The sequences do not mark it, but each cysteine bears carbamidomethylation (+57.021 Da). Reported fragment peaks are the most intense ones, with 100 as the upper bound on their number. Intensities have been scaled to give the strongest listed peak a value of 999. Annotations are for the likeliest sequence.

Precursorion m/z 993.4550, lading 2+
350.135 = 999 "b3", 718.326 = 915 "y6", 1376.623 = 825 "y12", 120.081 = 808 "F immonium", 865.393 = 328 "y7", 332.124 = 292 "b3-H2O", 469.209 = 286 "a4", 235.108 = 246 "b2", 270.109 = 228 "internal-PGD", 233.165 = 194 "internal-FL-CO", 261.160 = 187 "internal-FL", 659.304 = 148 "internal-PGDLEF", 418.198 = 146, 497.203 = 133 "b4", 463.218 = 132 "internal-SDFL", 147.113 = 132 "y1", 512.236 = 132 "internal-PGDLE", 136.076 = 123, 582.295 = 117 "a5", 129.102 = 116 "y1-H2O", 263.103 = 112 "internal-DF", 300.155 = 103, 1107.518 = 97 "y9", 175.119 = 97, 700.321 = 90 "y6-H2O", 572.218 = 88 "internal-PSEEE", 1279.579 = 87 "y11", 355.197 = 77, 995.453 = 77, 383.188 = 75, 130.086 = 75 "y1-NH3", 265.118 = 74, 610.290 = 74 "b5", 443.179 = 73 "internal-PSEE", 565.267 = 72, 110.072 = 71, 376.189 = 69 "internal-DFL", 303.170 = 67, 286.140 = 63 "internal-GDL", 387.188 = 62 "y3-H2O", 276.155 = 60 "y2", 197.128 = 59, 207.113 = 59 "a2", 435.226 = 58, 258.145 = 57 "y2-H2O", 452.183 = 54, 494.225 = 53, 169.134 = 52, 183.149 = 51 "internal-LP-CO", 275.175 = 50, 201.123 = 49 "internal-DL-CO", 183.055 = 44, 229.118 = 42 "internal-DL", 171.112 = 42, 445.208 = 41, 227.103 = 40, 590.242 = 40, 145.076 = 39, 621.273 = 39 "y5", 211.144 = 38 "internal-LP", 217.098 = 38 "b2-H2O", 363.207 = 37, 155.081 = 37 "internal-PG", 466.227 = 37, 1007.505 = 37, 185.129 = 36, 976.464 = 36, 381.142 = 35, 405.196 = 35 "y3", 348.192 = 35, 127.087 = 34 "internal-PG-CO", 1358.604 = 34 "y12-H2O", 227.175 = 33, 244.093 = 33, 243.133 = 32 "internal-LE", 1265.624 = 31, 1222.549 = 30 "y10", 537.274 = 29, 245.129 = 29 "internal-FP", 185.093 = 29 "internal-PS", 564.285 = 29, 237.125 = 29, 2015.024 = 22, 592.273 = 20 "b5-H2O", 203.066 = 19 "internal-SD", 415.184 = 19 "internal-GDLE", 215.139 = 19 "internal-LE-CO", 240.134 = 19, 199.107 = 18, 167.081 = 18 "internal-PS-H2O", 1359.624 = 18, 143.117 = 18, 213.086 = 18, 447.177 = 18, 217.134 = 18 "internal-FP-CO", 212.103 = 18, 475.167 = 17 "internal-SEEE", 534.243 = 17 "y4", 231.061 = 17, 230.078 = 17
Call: FSDFLPGDLEFPSEEEK [high, 99%]
Molecular formula: C91H128N18O32
Calculated mass: 1984.8942 Da
Share of listed intensity explained: 79%
Bond coverage: 14 of 16
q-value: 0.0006
Observed mass: 1984.895 Da
Order not fixed by the main ion series: F1-S2, L9-E10

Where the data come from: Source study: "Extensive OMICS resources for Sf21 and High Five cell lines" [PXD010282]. Species listed for the study: Spodoptera frugiperda and Trichoplusia ni. The sample: strain: Sf21; material: cells; extract: tryptic peptides, high pH reversed-phase prefractionated; method: MaxQuant Andromeda peak list, HCD FTMS. The enzyme used for digestion was trypsin. These are deconvoluted peaks, so an ion of higher charge, the precursor included, can appear at its 1+ m/z.